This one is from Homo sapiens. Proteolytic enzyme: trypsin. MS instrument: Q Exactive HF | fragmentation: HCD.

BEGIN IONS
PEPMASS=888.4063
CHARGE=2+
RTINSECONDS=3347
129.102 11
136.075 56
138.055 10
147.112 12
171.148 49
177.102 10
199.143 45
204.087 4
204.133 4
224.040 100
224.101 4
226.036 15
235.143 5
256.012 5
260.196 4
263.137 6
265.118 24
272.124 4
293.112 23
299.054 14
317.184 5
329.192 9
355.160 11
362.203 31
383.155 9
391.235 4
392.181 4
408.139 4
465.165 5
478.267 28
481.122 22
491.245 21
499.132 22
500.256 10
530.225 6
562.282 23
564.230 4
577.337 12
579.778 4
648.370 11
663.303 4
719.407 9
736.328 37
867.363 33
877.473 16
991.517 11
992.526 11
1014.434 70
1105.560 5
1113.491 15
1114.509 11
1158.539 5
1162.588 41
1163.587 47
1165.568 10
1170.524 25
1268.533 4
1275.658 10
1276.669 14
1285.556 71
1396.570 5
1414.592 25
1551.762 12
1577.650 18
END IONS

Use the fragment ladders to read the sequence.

For the precursor at m/z 888.4063 in charge state 2+, the neutral mass is 1774.798 Da.

In the y series, reading runs from the C-terminus and begins at water plus a proton (19.018):
y1 147.112: +128.094 = K
y2 204.133: +57.021 = G
y? 562.282: +358.149 = a gap, left open
y? 736.328: +174.046 = C(+71.04)
y? 867.363: +131.035 = M
y? 1014.434: +147.071 = F
y? 1113.491: +99.057 = V
y? 1170.524: +57.033 = G
y? 1577.650: +407.126 = a gap, left open
From the last y ion to the whole peptide (MH+): 198.16 = tentatively V + V

Starting from a proton (1.007), the b series reads from the N-terminus:
b2 199.143: +198.136 = tentatively V + V
b3 362.203: +163.060 = Y
b4 491.245: +129.042 = E
b6 663.303: +172.058 = a gap (could be D + G, in either order)
b? 1285.556: +622.253 = a gap, left open
b? 1414.592: +129.036 = E

Joining the ladders at b 491.245 and y 1170.524: 115.04 = tentatively D
Joining the ladders at b 1285.556 and y 562.282: 71.03 = A
Joining the ladders at b 1414.592 and y 204.133: 158.09 = a gap (could be A + S, or G + T, in either order)

Result: [gap 198.136]YE[gap 115.04]GVFMC[+71.0371]AE[gap 158.09]GK, incomplete where a mass is shown.

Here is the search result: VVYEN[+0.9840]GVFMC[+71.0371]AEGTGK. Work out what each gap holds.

198.136 = VV (calculated 198.137)
115.04 = N[+0.9840] (calculated 115.027)
158.09 = GT (calculated 158.069)
The whole peptide comes to 1774.791 Da, against 1774.798 measured.

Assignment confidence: confident
Assignments: 129.102 [y1-H2O] | 136.075 [Y immonium] | 147.112 [y1] | 171.148 [a2] | 199.143 [b2] | 204.133 [y2] | 235.143 [internal VY-CO] | 263.137 [internal VY] | 265.118 [internal YE-CO] | 272.124 [internal N[+0.9840]GV] | 293.112 [internal YE] | 362.203 [b3] | 392.181 [internal VYE] | 408.139 [internal YEN[+0.9840]] | 491.245 [b4] | 562.282 [y6] | 663.303 [b6] | 736.328 [y7] | 867.363 [y8] | 1014.434 [y9] | 1113.491 [y10] | 1170.524 [y11] | 1268.533 [b11-NH3] | 1285.556 [b11] | 1396.570 [b12-H2O] | 1414.592 [b12] | 1577.650 [y14]